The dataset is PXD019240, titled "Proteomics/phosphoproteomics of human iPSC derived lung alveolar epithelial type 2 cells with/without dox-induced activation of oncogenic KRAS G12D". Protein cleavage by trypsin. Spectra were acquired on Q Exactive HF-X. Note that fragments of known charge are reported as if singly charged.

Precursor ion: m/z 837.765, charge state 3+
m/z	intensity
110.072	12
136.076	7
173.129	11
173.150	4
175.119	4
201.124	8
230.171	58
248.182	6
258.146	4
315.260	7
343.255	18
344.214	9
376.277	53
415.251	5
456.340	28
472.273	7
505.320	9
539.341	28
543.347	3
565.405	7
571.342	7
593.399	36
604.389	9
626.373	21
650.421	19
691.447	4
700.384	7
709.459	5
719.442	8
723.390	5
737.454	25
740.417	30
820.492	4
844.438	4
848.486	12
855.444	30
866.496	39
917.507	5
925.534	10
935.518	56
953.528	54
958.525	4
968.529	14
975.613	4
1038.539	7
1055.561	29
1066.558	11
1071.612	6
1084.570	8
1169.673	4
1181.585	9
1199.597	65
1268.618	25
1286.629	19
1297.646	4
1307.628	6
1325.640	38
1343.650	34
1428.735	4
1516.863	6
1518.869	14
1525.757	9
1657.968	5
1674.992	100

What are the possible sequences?
#1 (+229.16)-IIHGSESMDSGISLDNSYK(+229.16) - confident, 99%

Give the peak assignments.
110.072 -> immonium H, 136.076 -> immonium Y, 173.129 -> int(IS-CO), 201.124 -> int(IS), 230.171 -> intact tag, 258.146 -> int(SGI), 315.260 -> a1+, 343.255 -> b1+, 376.277 -> y1+, 456.340 -> b2+, 539.341 -> y2+, 565.405 -> a3+, 593.399 -> b3+, 626.373 -> y3+, 650.421 -> b4+, 709.459 -> a5+, 719.442 -> b5-H2O+, 723.390 -> y4-NH3+, 737.454 -> b5+, 740.417 -> y4+, 848.486 -> b6-H2O+, 855.444 -> y5+, 866.496 -> b6+, 925.534 -> a7+, 935.518 -> b7-H2O+, 953.528 -> b7+, 968.529 -> y6+, 1038.539 -> y7-NH3+, 1055.561 -> y7+, 1066.558 -> b8-H2O+, 1084.570 -> b8+, 1181.585 -> b9-H2O+, 1199.597 -> b9+, 1268.618 -> b10-H2O+, 1286.629 -> b10+, 1325.640 -> b11-H2O+, 1343.650 -> b11+, 1525.757 -> b13-H2O+

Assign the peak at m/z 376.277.
The ion y1+ accounts for m/z 376.277: the last residue (K), charge 1+.

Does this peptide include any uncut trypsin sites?
No site was missed.

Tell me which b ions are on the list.
b1, b2, b3, b4, b5, b6, b7, b8, b9, b10 and b11.

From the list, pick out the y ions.
y1, y2, y3, y4, y5, y6 and y7.